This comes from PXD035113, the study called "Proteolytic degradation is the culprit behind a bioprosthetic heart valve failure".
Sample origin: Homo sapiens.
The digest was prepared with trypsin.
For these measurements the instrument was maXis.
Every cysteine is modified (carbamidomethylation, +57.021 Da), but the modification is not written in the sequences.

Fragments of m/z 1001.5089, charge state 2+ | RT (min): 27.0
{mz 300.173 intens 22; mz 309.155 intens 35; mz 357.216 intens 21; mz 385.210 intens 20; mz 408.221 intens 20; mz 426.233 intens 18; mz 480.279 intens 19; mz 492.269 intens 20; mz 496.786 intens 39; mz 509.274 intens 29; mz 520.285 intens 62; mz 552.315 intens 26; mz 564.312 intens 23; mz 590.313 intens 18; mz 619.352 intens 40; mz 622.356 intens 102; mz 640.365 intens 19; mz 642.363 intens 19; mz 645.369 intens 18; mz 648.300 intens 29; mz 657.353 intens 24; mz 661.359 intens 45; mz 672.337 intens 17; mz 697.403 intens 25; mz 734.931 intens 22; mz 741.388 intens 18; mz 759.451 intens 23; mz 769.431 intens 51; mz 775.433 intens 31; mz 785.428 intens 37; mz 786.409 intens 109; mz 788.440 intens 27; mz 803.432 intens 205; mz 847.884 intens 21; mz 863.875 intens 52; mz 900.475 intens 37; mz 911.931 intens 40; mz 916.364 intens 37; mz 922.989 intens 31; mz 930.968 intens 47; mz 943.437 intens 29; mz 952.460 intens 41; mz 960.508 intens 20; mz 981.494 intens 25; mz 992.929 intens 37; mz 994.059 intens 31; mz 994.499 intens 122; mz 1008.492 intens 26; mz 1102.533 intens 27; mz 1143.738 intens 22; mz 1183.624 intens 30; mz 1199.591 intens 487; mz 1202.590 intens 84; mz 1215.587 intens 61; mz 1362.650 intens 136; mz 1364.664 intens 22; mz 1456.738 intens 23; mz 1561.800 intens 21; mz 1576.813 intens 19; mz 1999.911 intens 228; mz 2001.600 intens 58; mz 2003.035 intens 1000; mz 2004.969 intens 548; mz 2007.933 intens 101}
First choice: unknown